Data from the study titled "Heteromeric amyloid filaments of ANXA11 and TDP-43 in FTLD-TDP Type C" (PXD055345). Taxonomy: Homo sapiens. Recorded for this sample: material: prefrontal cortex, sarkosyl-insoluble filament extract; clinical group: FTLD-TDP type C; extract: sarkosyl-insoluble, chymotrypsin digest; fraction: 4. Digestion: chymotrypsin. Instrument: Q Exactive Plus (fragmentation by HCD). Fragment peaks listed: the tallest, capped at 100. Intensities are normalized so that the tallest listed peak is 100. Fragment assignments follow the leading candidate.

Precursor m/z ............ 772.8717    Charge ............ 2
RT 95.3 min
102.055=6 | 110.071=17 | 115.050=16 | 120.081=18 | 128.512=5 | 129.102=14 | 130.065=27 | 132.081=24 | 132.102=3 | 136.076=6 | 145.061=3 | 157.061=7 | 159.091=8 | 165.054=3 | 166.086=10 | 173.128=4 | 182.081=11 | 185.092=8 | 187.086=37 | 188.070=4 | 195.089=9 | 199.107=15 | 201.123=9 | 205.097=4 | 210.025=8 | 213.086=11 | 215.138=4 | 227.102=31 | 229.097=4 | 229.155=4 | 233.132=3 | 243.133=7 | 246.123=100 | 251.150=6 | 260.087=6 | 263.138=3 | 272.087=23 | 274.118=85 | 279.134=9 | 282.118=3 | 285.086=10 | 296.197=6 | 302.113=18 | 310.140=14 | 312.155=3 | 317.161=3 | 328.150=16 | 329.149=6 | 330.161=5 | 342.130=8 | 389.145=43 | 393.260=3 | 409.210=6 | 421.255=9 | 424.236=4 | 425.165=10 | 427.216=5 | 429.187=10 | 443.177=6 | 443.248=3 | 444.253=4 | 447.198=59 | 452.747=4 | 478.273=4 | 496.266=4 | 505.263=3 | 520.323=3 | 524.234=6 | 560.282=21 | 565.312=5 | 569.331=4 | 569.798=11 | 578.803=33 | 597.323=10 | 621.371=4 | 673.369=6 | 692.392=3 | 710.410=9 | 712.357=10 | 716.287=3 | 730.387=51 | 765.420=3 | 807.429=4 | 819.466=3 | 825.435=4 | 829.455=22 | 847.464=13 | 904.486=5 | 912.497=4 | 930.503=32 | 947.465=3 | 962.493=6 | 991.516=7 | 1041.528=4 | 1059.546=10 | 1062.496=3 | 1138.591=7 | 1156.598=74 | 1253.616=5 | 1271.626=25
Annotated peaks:
  102.055 imm E
  110.071 imm H
  120.081 imm F
  145.061 internal-GS
  159.091 imm W
  166.086 y1
  173.128 internal-TV-CO
  185.092 internal-DP-CO
  195.089 internal-HG
  199.107 internal-PE-CO
  201.123 internal-TV
  213.086 internal-DP
  227.102 internal-PE
  246.123 a2
  251.150 internal-IH
  274.118 b2
  282.118 internal-HGS
  302.113 internal-WD
  310.140 y3
  328.150 internal-PET
  342.130 internal-DPE
  389.145 b3
  421.255 internal-GLIH
  427.216 internal-PETV
  429.187 y4-H2O
  443.177 internal-DPET
  447.198 y4
  560.282 y5
  569.798 y11-H2O²⁺
  578.803 y11²⁺
  597.323 internal-PETVGL
  673.369 y6
  716.287 b6
  730.387 y7
  829.455 y8
  912.497 y9-H2O
  930.503 y9
  1041.528 y10-H2O
  1059.546 y10
  1138.591 y11-H2O
  1156.598 y11
  1253.616 y12-H2O
  1271.626 y12
Leading candidate: SWDPETVGLIHGSF [0.99]
PTMs: none | Theoretical neutral mass: 1543.7307 Da | Precursor mass error: -1.2 ppm | Intensity explained: 68% | Backbone bonds with an ion: 11 of 13 | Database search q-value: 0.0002 | From protein: Vesicular glutamate transporter 1 (SLC17A7, Q9P2U7) | Neutral mass: 1543.729 Da | Residues whose order the peaks leave open: S1-W2, G12-S13